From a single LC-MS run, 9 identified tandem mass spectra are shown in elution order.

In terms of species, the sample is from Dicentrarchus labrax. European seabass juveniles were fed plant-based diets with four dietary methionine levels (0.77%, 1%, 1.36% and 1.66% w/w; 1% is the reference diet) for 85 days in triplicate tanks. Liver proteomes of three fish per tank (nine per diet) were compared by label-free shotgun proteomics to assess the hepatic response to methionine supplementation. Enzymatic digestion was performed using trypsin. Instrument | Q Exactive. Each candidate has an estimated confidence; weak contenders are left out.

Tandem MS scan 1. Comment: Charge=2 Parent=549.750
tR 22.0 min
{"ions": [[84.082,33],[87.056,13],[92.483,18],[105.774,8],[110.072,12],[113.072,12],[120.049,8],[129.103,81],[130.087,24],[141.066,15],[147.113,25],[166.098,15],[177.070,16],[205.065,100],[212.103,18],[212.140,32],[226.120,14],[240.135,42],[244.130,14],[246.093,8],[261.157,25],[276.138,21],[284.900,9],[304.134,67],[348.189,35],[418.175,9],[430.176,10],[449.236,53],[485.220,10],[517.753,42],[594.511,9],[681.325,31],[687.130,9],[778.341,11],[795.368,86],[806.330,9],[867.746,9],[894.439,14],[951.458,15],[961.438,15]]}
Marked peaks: y1 at 147.11, y2 at 261.16, y3 at 348.19, y4 at 449.24, y6 at 681.33, y7 at 795.37, y8 at 894.44, y9 at 951.46, b2 at 205.07, b3 at 304.13, b4 at 418.18, y1-H2O at 129.10, y1-NH3 at 130.09, y2-NH3 at 244.13, y7-NH3 at 778.34, b2-CH4SO at 141.07, b3-CH4SO at 240.14, b5-CH4SO at 485.22, a1 at 120.05, a2 at 177.07, a3 at 276.14, prec-CH4SO++ at 517.75, int(NM) at 246.09, K-NH3 immonium at 84.08, N immonium at 87.06
Assignment: M[Oxidation]GVNMTTSNK [firm, 99%]
Modified residues: oxidation on M1 | Backbone bonds with an ion: 8 of 9 | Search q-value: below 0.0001 | Species: Dicentrarchus labrax

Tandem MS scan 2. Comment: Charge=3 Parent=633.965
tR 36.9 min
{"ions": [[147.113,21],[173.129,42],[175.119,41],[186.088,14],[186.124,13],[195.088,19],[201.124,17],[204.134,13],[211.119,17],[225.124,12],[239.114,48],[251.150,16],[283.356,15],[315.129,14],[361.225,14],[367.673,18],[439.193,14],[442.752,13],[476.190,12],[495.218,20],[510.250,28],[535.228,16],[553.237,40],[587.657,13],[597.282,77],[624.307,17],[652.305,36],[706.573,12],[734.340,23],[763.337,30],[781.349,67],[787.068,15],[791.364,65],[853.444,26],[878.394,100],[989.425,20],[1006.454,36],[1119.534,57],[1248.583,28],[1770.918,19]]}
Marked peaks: y1 at 175.12, y4 at 510.25, y5 at 597.28, y6 at 734.34, y6++ at 367.67, y7 at 791.36, y8 at 878.39, y9 at 1006.45, y10 at 1119.53, y11 at 1248.58, b2 at 239.11, b4 at 439.19, b5 at 553.24, b6 at 652.31, b7 at 781.35, y9-NH3 at 989.43, y9-NH3++ at 495.22, b5-H2O at 535.23, b7-H2O at 763.34, a2 at 211.12, a6 at 624.31, int(AN) at 186.09, int(GH) at 195.09, int(EAN) at 315.13
Assignment: HTEANVELQSGHSFGMR [firm, 99%]
Modified residues: none | Backbone bonds with an ion: 12 of 16 | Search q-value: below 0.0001 | Species: Dicentrarchus labrax

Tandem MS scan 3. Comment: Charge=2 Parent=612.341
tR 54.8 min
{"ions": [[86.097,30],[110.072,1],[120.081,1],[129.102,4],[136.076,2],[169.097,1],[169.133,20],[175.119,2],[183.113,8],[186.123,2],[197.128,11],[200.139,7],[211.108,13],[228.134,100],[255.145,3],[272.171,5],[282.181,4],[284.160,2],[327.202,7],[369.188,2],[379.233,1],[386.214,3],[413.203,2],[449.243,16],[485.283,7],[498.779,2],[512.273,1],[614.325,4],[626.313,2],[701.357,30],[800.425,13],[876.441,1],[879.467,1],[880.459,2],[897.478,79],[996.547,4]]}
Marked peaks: y1 at 175.12, y2 at 272.17, y3 at 386.21, y4 at 485.28, y5 at 614.33, y6 at 701.36, y7 at 800.43, y8 at 897.48, y8++ at 449.24, y9 at 996.55, y9++ at 498.78, b2 at 228.13, b3 at 327.20, y2-NH3 at 255.15, y3-NH3 at 369.19, y8-H2O at 879.47, y8-NH3 at 880.46, b2-NH3 at 211.11, a2 at 200.14, int(VP-CO) at 169.13, int(VP) at 197.13, int(PVS) at 284.16, int(PVSE) at 413.20, int(PVSEV) at 512.27, int(PVSEVN) at 626.31, L/I immonium at 86.10
Assignment: LNVPVSEVNPR [firm, 99%]
Modified residues: none | Backbone bonds with an ion: 9 of 10 | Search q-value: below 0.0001 | Species: Dicentrarchus labrax

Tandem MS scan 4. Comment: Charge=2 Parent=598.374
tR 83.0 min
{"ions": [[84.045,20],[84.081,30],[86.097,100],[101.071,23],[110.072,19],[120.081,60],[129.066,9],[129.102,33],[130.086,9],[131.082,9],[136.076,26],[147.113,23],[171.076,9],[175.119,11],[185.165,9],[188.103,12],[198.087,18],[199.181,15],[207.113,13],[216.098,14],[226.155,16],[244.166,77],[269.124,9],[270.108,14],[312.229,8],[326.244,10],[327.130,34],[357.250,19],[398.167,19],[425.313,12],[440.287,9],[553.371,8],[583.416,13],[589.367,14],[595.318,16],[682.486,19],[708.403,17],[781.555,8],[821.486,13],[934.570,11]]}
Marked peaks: y1 at 147.11, y2 at 244.17, y3 at 357.25, y5 at 583.42, y6 at 682.49, y7 at 781.56, b2 at 216.10, y1-H2O at 129.10, y1-NH3 at 130.09, y2-H2O at 226.16, b2-H2O at 198.09, b3-H2O at 269.12, b3-NH3 at 270.11, b4-NH3 at 327.13, b5-NH3 at 398.17, b7-H2O at 595.32, b8-H2O at 708.40, b9-H2O at 821.49, b10-H2O at 934.57, a1 at 101.07, a2 at 188.10, prec-H2O++ at 589.37, int(AG) at 129.07, int(VVI) at 312.23, int(VII) at 326.24, int(VVII) at 425.31, Q-NH3 immonium at 84.05, K-NH3 immonium at 84.08, L/I immonium at 86.10
Assignment: QSAGAVVIILPK [firm, 99%]
Modified residues: none | Backbone bonds with an ion: 7 of 11 | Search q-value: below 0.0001 | Species: Dicentrarchus labrax

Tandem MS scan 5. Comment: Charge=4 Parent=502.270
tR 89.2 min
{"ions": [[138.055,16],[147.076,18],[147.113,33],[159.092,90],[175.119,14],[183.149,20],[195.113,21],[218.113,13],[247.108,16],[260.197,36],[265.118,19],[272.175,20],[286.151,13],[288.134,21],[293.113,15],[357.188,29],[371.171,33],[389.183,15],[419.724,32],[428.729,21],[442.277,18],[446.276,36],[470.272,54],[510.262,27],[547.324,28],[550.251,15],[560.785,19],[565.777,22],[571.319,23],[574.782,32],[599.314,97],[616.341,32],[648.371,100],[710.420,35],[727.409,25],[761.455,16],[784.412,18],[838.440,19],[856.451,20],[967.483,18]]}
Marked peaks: y1 at 147.11, y2 at 260.20, y3 at 446.28, y4 at 547.32, y5 at 648.37, y6 at 761.46, b2 at 286.15, b3 at 357.19, b4 at 470.27, b5 at 599.31, b6 at 727.41, b7 at 856.45, b7++ at 428.73, b8++ at 510.26, b9++ at 574.78, b7-H2O at 838.44, b7-H2O++ at 419.72, b9-H2O++ at 565.78, a4 at 442.28, a5 at 571.32, int(EY-CO) at 265.12, int(TW) at 288.13, int(EY) at 293.11, int(TTW-H2O) at 371.17, int(TTW) at 389.18, int(EKEY) at 550.25, W immonium at 159.09
Assignment: REALEKEYEPLTTWLK [firm, 99%]
Modified residues: none | Backbone bonds with an ion: 14 of 15 | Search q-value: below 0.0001

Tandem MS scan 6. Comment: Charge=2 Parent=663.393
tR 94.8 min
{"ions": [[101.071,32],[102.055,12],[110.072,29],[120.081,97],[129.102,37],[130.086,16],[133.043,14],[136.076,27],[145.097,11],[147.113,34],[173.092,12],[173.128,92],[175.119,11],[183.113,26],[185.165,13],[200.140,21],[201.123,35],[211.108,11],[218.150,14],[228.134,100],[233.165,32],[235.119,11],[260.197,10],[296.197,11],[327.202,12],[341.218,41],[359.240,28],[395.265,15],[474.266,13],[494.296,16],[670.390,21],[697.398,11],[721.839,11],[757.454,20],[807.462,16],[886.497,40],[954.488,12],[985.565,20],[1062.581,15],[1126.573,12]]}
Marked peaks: y1 at 147.11, y2 at 218.15, y7 at 757.45, y8 at 886.50, y9 at 985.57, b2 at 228.13, b3 at 341.22, y1-H2O at 129.10, y1-NH3 at 130.09, y2-NH3 at 201.12, b2-NH3 at 211.11, a2 at 200.14, int(NLV) at 327.20, Q immonium at 101.07, E immonium at 102.06
Assignment: INLVEAQNLIAK [firm, 99%]
Modified residues: none | Backbone bonds with an ion: 6 of 11 | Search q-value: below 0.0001

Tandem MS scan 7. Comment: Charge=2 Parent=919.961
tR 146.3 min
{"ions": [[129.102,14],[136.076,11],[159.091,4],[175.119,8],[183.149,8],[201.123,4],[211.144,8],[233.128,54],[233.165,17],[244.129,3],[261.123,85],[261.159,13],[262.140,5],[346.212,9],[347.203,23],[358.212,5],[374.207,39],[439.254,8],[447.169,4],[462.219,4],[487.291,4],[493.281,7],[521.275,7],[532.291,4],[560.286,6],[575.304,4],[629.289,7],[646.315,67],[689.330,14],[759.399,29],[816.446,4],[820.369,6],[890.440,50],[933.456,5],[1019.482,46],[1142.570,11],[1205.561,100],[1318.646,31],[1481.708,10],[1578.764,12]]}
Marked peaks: y1 at 175.12, y3 at 347.20, y6 at 646.32, y7 at 759.40, y8 at 890.44, y9 at 1019.48, y10 at 1205.56, y11 at 1318.65, y12 at 1481.71, y13 at 1578.76, b2 at 261.16, b3 at 358.21, b4 at 521.28, y6-NH3 at 629.29, a2 at 233.17, a4 at 493.28, int(LP-CO) at 183.15, int(LP) at 211.14, int(PY-CO) at 233.13, int(PY) at 261.12, int(PYI) at 374.21, int(WEM) at 447.17, int(PYIW) at 560.29, int(PYIWE) at 689.33, int(PYIWEM) at 820.37, Y immonium at 136.08, W immonium at 159.09
Assignment: LFPYIWEMLPSDATR [firm, 99%]
Modified residues: none | Backbone bonds with an ion: 10 of 14 | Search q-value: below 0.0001 | Species: Dicentrarchus labrax

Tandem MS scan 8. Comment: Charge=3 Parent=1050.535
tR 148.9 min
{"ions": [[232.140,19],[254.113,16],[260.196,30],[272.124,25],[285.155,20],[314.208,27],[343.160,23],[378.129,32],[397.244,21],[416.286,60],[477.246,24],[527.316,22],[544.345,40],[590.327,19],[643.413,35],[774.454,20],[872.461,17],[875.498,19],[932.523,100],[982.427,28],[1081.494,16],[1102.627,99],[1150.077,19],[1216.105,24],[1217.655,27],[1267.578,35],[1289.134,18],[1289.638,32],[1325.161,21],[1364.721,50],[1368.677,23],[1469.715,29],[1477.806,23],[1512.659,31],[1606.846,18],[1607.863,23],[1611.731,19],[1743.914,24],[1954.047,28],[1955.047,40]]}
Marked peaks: y2 at 260.20, y4 at 416.29, y5 at 544.35, y6 at 643.41, y7 at 774.45, y8 at 875.50, y9 at 932.52, y11 at 1102.63, y12 at 1217.66, y13 at 1364.72, y14 at 1477.81, y15 at 1606.85, y16 at 1743.91, y16++ at 872.46, y18 at 1954.05, y21++ at 1150.08, y23++ at 1289.13, b3 at 314.21, y5-NH3 at 527.32, b4-H2O at 397.24, int(VQG) at 285.16, int(DGIG) at 343.16, int(PIHE) at 477.25, int(PIHEI) at 590.33, y23++ isotope at 1289.64, y15 isotope at 1607.86, y18 isotope at 1955.05
Assignment: LVTTSAFMC[Carbamidomethyl]NAPIHEIFDGIGTMVQGVLK [firm, 99%]
Modified residues: carbamidomethylation on C9 | Backbone bonds with an ion: 17 of 28 | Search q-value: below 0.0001 | Species: Dicentrarchus labrax

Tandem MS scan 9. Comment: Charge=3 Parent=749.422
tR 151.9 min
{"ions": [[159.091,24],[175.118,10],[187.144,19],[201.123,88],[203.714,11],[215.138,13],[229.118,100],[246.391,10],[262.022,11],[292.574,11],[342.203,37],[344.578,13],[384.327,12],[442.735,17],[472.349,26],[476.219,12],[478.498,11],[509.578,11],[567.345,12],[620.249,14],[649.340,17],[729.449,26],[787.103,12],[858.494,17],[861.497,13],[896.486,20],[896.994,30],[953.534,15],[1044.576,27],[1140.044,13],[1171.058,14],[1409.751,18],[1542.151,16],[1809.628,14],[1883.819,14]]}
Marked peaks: y3++ at 187.14, y4 at 472.35, y7 at 729.45, y8 at 858.49, y9 at 1044.58, y16++ at 896.49, b2 at 229.12, b3 at 342.20, a2 at 201.12, W immonium at 159.09, y16++ isotope at 896.99
Assignment: DLILGQVVHQVWEAADVLIK [good, 90%]
Modified residues: none | Backbone bonds with an ion: 8 of 19 | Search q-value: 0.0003 | Species: Dicentrarchus labrax